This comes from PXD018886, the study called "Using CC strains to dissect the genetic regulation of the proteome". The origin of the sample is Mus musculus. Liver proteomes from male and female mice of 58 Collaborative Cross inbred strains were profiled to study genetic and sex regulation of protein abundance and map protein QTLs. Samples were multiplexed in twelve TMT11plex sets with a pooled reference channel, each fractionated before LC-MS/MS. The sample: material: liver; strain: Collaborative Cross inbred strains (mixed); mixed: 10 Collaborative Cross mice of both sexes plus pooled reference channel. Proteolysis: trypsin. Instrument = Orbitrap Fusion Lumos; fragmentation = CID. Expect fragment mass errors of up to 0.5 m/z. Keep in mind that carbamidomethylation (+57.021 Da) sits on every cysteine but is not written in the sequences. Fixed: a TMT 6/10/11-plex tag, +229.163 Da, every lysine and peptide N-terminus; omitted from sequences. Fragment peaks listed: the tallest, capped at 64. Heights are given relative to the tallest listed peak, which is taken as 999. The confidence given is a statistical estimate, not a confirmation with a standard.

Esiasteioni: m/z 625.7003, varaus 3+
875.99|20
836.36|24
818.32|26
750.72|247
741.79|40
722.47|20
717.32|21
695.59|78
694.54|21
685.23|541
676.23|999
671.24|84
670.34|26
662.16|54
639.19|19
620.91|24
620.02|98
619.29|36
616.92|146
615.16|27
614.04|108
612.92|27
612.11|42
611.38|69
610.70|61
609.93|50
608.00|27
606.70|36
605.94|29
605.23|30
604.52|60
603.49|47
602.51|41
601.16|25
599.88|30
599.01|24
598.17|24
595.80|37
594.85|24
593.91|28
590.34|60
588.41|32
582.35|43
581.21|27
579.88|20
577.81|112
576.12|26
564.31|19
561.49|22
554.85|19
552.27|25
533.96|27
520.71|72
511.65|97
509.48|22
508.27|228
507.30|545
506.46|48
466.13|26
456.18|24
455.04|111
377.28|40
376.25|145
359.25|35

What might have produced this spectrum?
HITLMTLDTIMK, probability 0.98

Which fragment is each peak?
676.23: b10-H2O++ or b4-H2O, 507.30: y2, 685.23: b10++, 750.72: b11++, 508.27: y2 isotope, 376.25: y1, 577.81: b8++, 455.04: b6-H2O++, 377.28: y1 isotope, 836.36: y5, 694.54: b4

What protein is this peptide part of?
Cytochrome P450 4A12A (Cyp4a12a, Q91WL5), residues 186 to 197 (shared; other genes: 1).

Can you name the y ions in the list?
y1, y2 and y5.

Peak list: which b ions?
b4, b8, b10 and b11.